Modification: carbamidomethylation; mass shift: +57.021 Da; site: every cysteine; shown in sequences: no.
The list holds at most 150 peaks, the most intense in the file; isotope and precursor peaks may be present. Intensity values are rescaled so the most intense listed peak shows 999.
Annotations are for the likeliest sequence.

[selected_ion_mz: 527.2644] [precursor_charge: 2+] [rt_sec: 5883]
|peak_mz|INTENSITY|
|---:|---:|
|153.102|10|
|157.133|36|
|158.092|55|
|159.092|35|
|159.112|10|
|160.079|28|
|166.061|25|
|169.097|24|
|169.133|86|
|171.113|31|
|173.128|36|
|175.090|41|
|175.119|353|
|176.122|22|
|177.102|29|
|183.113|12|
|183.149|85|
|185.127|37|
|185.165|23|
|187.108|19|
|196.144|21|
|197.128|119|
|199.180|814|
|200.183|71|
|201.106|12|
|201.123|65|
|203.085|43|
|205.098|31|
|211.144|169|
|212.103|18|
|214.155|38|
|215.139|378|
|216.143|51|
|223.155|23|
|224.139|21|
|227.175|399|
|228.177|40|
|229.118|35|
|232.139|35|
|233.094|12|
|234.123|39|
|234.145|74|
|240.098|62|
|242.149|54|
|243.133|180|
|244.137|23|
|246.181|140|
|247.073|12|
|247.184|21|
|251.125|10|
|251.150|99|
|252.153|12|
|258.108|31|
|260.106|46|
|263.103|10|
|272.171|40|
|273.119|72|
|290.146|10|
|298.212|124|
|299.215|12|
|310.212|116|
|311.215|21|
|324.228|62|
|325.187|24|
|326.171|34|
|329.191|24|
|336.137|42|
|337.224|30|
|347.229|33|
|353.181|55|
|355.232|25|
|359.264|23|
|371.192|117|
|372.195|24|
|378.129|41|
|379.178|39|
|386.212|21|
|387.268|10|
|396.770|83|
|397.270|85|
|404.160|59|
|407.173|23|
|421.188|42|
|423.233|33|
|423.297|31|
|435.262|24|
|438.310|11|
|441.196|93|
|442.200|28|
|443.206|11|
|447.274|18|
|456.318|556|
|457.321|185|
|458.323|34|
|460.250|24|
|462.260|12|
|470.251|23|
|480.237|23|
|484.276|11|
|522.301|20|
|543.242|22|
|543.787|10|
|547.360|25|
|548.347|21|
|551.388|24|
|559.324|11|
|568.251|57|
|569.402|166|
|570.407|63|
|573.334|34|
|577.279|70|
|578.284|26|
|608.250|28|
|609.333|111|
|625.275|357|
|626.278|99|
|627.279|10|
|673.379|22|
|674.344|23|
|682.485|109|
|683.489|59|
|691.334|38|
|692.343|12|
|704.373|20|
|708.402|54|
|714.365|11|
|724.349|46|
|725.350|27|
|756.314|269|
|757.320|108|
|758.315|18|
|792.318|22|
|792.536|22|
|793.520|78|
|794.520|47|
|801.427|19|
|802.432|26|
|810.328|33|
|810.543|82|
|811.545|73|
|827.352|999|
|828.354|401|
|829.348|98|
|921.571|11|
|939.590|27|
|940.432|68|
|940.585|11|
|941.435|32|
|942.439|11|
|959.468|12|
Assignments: y1 at 175.119, y2 at 290.146, y3 at 421.188, y4 at 568.251, y5 at 625.275, y6 at 756.314, y7 at 827.352, y8 at 940.432, b2 at 227.175, b3 at 298.212, y1-NH3 at 158.092, y2-NH3 at 273.119, y3-NH3 at 404.160, y5-NH3 at 608.250, y7-NH3 at 810.328, a2 at 199.180, int IA-CO at 157.133, int AM-CO at 175.090, int GF-CO at 177.102, int IA at 185.127, int AM at 203.085, int GF at 205.098, int MD at 247.073, int AMG at 260.106, int MGF at 336.137, int AMGF at 407.173, y1 iso1 at 176.122, a2 iso1 at 200.183, b2 iso1 at 228.177, b3 iso1 at 299.215, y5 iso1 at 626.278, y5 iso2 at 627.279, y6 iso1 at 757.320, y7 iso1 at 828.354, y8 iso1 at 941.435, y8 iso2 at 942.439
Peptide: LIAMGFMDR
Chance of being right: 0.99
Chemical formula: C46H76N12O12S2
Precursor mass error: -0.4 ppm
Bonds covered: 8 of 8
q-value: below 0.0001
Protein match: Peptidoglycan binding protein, putative (SPO1929, Q5LS41)
Organism: Ruegeria pomeroyi
Order not fixed by the main ion series: none
Another precursor seems to contribute: LEQILPLVK [z=2] - b2 at 243.133, y2 at 246.181, y3 at 359.264, b3 at 371.192, y4 at 456.318, b4 at 484.276, y5 at 569.402, y6 at 682.485, y7 at 810.543, y8 at 939.590

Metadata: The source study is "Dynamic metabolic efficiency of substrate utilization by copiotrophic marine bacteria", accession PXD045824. Organisms in this study: Alteromonas macleodii and Ruegeria pomeroyi DSS-3. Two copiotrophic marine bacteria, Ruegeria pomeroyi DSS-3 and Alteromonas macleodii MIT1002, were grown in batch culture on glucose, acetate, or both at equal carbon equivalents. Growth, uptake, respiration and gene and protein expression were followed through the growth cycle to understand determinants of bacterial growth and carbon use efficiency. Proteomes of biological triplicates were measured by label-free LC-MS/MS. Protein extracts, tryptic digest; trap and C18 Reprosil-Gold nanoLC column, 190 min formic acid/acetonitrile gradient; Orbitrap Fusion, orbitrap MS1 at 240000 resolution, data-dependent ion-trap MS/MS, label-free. Recorded for this sample: strain: DSS-3; material: cells; medium: acetate. Protein cleavage by trypsin. Acquisition was done on Orbitrap Fusion.